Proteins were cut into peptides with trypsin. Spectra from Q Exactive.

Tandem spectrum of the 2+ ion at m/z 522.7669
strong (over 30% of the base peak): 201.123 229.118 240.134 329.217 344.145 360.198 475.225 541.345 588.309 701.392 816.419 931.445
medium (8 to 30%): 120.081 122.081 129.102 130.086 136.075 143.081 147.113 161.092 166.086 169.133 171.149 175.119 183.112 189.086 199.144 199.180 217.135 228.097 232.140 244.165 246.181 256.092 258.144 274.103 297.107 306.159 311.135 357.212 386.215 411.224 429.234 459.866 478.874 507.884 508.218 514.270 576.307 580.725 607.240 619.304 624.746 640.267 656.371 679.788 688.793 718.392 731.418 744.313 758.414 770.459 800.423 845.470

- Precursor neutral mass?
  It is 1043.519 Da, since (m/z − 1.00728) × 2 gives that value.

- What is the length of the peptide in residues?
  Number of residues: 9.

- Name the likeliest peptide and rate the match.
  LDDILDQGR (prob. 0.90)

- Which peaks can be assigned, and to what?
  175.119 = y1 | 232.140 = y2 | 360.198 = y3 | 475.225 = y4 | 588.309 = y5 | 701.392 = y6 | 816.419 = y7 | 931.445 = y8 | 229.118 = b2 | 344.145 = b3 | 201.123 = a2